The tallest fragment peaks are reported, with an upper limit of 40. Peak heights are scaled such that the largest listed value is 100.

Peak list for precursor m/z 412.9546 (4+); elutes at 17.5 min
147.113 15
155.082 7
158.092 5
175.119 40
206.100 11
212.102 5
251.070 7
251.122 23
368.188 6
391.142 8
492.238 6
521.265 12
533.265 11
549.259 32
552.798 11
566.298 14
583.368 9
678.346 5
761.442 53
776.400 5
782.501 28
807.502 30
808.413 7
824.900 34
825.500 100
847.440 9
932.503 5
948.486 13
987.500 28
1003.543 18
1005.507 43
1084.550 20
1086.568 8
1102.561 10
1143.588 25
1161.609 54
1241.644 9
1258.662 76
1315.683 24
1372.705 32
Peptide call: unidentified
Measured neutral mass: 1647.789 Da

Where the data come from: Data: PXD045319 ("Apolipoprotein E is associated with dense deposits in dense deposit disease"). The sample under study is from Homo sapiens. Experimental condition: material: laser-microdissected glomeruli (FFPE kidney biopsy); clinical group: C3 glomerulonephritis. Peptides were generated by digestion with trypsin.